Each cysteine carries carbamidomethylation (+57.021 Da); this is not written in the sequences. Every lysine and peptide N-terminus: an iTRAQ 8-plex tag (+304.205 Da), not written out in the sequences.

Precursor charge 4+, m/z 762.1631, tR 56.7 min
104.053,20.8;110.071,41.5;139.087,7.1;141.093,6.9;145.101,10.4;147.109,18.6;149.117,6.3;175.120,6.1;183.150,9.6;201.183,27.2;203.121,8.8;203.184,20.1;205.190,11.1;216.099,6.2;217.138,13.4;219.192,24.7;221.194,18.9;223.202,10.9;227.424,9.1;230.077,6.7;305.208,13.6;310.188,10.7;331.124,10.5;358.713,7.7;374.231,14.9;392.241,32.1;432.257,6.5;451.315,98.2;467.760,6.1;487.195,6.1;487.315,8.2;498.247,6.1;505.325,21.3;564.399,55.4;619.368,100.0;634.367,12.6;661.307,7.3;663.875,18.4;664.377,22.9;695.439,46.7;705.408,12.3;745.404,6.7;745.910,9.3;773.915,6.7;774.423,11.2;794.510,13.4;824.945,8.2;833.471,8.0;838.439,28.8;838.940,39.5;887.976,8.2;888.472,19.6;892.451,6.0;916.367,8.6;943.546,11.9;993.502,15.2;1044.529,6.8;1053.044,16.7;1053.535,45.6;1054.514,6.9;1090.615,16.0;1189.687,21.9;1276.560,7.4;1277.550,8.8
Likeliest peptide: SINPLGGFVHYGEVTNDFVMLK
Certainty: 99%
Other candidates: none close
PTMs: only the fixed ones
Elemental formula: C126[13C]14H217N33[15N]2O38S
Theoretical neutral mass: 3044.6255 Da
Share of listed intensity explained: 59%
Protein: Large ribosomal subunit protein uL3 (RPL3, A0A452G2Z1)
Location: 313-334
Species: Capra hircus
Measured neutral mass: 3044.623 Da
Order not shown by the fragments: P4-G7, T15-F18
Peak identities:
y1 +K	451.315
y2 +L	564.399
y3 +M	695.439
y4 +V	794.510
b1 +S	392.241
b2 +I	505.325
b3 +N	619.368
b7	943.546
b8 +F	1090.615
b9 +V	1189.687
b10^2 +H	663.875
b11^2 +Y	745.404
b12^2 +G	773.915
b13^2 +E	838.439
b14^2 +V	887.976
b2-H2O	487.315
int. TN	216.099
int. ND	230.077
int. TND	331.124
int. HYGE	487.195
immonium M	104.053
immonium H	110.071
b10^2 isotope	664.377
b11^2 isotope	745.910
b12^2 isotope	774.423
b13^2 isotope	838.940
Likely interfering peptide: ESLAQTSSAITESLMGISR [z=3] - y1 175.120, y4 432.257, b3 634.367, b4 705.408, y8 892.451, y9 993.502

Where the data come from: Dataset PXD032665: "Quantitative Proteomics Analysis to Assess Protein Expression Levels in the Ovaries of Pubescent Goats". Sample from Capra hircus. Recorded for this sample: strain: Anhui white goat; material: ovary; itraq mix: prepubertal and pubertal ovaries. The proteins had been digested by trypsin. The measurements were made on Q Exactive HF.